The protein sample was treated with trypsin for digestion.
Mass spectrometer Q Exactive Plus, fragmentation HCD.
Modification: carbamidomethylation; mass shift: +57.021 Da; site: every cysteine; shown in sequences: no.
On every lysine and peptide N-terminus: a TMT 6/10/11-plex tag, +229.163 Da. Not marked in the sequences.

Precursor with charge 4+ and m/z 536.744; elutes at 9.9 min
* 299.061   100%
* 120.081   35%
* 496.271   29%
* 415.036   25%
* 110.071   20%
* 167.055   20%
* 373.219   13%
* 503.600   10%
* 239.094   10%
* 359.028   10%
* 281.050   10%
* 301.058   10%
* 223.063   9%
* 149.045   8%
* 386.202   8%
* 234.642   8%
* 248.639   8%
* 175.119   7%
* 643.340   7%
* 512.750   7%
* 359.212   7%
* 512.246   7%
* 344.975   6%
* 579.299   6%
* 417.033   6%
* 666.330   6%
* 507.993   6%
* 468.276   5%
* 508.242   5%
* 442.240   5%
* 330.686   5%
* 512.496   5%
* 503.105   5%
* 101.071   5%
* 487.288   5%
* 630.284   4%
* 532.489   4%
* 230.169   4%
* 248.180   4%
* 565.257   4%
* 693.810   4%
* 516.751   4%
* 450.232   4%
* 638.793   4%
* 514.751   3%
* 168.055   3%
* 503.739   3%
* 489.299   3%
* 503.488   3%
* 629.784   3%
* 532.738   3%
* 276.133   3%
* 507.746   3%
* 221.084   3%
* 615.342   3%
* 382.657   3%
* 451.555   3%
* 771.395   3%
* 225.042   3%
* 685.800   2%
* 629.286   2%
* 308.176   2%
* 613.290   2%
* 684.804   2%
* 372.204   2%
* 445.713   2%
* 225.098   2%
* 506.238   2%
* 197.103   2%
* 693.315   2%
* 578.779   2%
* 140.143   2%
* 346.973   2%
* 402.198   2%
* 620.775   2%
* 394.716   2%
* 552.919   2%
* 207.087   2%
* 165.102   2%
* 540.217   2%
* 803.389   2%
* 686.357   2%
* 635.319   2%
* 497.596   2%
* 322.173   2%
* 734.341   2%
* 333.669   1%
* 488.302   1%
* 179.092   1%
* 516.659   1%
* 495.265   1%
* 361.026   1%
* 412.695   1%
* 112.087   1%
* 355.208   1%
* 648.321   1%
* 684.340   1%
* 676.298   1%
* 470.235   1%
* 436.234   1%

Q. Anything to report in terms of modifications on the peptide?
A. Yes. To report: phosphorylation on S12.

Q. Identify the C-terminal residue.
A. Arginine (R)

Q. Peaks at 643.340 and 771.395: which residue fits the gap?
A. Gap of 128.055 observed, consistent with residue mass 128.059 for glutamine (Q).

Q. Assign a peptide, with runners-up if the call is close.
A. EHFQQEQSHSHS(ph)PTR (confident)

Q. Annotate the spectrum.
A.
101.07 immonium Q
110.07 immonium H
112.09 immonium R-NH3
120.08 immonium F
175.12 y1
230.17 intact tag
248.64 b2 2+
322.17 b3 2+
333.67 y6-H3PO4 2+
355.21 y3-H2O
359.21 b1
373.22 y3
382.66 y6 2+
386.20 b4 2+
402.20 y7-H3PO4 2+
442.24 y4-H3PO4
445.71 y8-H3PO4 2+
450.23 b5 2+
468.28 a2
496.27 b2
506.24 b6-NH3 2+
512.25 precursor-H3PO4 4+
512.50 precursor-H3PO4 4+ 13C
512.75 precursor-H3PO4 4+ 13C2
514.75 b6 2+
532.49 precursor-NH3 4+
532.74 precursor-NH3 4+ 13C
540.22 y4
578.78 b7 2+
579.30 y5-H3PO4
613.29 b8-H2O 2+
615.34 a3
643.34 b3
666.33 y6-H3PO4
734.34 b10 2+
771.40 b4
803.39 y7-H3PO4

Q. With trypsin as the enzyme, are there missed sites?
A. No.

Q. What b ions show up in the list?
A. b1, b2, b3, b4, b5, b6, b7 and b10.

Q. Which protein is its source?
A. Cytoskeleton-associated protein 5 isoform X1 (ckap5, A0AC58IV72), residues 2004 to 2018.

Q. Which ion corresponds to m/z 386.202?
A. Assignment for m/z 386.202: b4 2+, i.e. the first 4 residues (EHFQ), charge 2+.